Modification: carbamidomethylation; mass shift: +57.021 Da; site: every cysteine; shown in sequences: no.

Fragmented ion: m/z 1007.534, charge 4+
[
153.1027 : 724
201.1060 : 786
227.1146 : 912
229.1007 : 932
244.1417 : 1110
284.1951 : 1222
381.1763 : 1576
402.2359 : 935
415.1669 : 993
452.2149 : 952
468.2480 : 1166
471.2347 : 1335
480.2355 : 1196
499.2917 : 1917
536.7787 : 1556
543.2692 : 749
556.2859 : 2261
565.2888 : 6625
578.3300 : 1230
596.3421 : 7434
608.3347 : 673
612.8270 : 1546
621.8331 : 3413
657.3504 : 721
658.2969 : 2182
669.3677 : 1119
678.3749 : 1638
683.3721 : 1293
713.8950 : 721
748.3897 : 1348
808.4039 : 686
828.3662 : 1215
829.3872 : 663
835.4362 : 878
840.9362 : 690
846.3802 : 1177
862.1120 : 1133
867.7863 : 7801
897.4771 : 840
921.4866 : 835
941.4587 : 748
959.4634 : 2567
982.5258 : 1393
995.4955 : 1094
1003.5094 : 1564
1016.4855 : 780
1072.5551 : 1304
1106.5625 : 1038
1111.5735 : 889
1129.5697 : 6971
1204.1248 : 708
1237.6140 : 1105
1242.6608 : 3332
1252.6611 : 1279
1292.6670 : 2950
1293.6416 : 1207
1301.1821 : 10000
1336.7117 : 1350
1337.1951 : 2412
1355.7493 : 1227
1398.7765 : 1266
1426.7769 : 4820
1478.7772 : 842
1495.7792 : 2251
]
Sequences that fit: {"SRPMAN(+0.98)STLLGLLAPPGEAWGILGQPPNRPNHSPPPSAK": "99%"}
PTMs: deamidation on N6 | Molecular formula: C179H284N52O52S | Theoretical neutral mass: 4026.0898 Da | Share of listed intensity explained: 86% | Organism: Homo sapiens | Measured neutral mass: 4026.107 Da | Order taken from the database: S1-R2, P3-A5, S7-T8, G17-W20, G21-I22, G24-Q25, P26-H32, P36-K39
Peak identities: 201.1060 -> internal-PM-CO; 227.1146 -> b2-NH3; 229.1007 -> internal-PM; 244.1417 -> b2; 381.1763 -> internal-PPGE; 402.2359 -> y4; 415.1669 -> internal-PMAN(+0.98); 452.2149 -> internal-PPGEA; 471.2347 -> b9-H2O++; 480.2355 -> b9++; 499.2917 -> y5; 536.7787 -> b10++; 543.2692 -> b5; 556.2859 -> b11-H2O++; 565.2888 -> b11++; 578.3300 -> y6-H2O; 596.3421 -> y6; 612.8270 -> b12-H2O++; 621.8331 -> b12++; 658.2969 -> b6; 669.3677 -> b13-H2O++; 678.3749 -> b13++; 683.3721 -> y7; 713.8950 -> b14++; 748.3897 -> y14++; 828.3662 -> b8-H2O; 835.4362 -> y24+++; 840.9362 -> y16++; 846.3802 -> b8; 867.7863 -> y25+++; 897.4771 -> y17++; 941.4587 -> b9-H2O; 959.4634 -> b9; 982.5258 -> y19++; 1072.5551 -> b10; 1111.5735 -> b11-H2O; 1129.5697 -> b11; 1204.1248 -> y23++; 1242.6608 -> b12; 1252.6611 -> y24++; 1292.6670 -> y25-NH3++; 1301.1821 -> y25++; 1336.7117 -> y26++; 1355.7493 -> b13; 1398.7765 -> a14; 1426.7769 -> b14; 1478.7772 -> y14-NH3; 1495.7792 -> y14

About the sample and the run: The sample was obtained from Homo sapiens. enzyme=trypsin. Fragmented by HCD.